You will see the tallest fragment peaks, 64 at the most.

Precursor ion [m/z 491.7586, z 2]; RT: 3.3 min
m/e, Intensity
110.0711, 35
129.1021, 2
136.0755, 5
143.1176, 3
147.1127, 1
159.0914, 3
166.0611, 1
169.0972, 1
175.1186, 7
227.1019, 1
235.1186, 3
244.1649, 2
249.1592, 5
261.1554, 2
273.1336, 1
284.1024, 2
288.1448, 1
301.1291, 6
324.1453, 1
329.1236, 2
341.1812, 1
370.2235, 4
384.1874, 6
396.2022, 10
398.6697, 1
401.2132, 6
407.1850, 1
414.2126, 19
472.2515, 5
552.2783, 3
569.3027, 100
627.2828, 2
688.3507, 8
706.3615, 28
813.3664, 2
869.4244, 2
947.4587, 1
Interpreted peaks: {"y1": 175.1186, "y3": 401.2132, "y4": 472.2515, "y5": 569.3027, "y6": 706.3615, "y7": 869.4244, "b3": 414.2126, "y3-NH3": 384.1874, "y5-NH3": 552.2783, "y6-H2O": 688.3507, "b3-H2O": 396.2022, "a2": 249.1592, "internal-PA": 169.0972, "internal-PE": 227.1019, "internal-HP": 235.1186, "internal-YH-CO": 273.1336, "internal-YH": 301.1291, "imm(H)": 110.0711, "imm(Y)": 136.0755}
Possible identities:
- LYHPAPER: almost certain
Modifications: none | Elemental formula: C45H67N13O12 | Calculated monoisotopic mass: 981.5032 Da | Error: -0.6 ppm | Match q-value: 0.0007 | Neutral mass: 981.503 Da | Residues whose order the peaks leave open: P6-E7

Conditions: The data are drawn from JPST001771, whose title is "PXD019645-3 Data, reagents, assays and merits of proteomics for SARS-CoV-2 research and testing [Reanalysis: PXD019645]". The sample: material: cells. Protease for the digest: trypsin. Recorded on Orbitrap Fusion Lumos.